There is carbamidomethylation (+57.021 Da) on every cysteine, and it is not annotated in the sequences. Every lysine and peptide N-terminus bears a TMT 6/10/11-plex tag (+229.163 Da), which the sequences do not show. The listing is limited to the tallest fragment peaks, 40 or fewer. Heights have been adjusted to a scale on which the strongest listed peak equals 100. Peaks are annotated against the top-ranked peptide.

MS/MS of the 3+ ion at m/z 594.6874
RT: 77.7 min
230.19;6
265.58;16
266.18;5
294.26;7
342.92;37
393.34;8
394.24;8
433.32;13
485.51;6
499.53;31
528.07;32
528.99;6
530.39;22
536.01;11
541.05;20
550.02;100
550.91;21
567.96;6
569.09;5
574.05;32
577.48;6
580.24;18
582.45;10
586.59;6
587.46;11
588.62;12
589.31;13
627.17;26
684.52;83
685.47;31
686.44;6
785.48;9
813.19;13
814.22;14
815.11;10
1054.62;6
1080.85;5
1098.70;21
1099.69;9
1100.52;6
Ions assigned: {"294.26": "y4^2+", "342.92": "y5^2+", "393.34": "y6^2+", "433.32": "y2", "499.53": "b6^2+", "530.39": "y3", "541.05": "b7-H2O^2+", "550.02": "b7^2+", "587.46": "y4", "627.17": "b9^2+", "684.52": "y5", "685.47": "y5 M+1", "785.48": "y6", "1098.70": "b7", "1099.69": "b7 M+1"}
Assignment: RQLCPLTPGPGK
How sure: 0.99
Not ruled out: n/a
Elemental formula: C73[13C]8H138N20[15N]2O20S; Error: +0.9 ppm; Cleavages seen: 5 of 11; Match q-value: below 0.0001; From protein: Phospholipid transfer protein C2CD2L (C2CD2L, O14523); Order taken from the database: R1-L6, G11-K12

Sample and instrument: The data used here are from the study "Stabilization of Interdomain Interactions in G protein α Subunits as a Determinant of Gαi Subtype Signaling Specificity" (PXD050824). Material from Homo sapiens was analysed. The protease used was trypsin. Acquisition details: instrument Orbitrap Fusion, fragmentation CID. Low-resolution MS/MS; allow 0.5 m/z on fragment masses.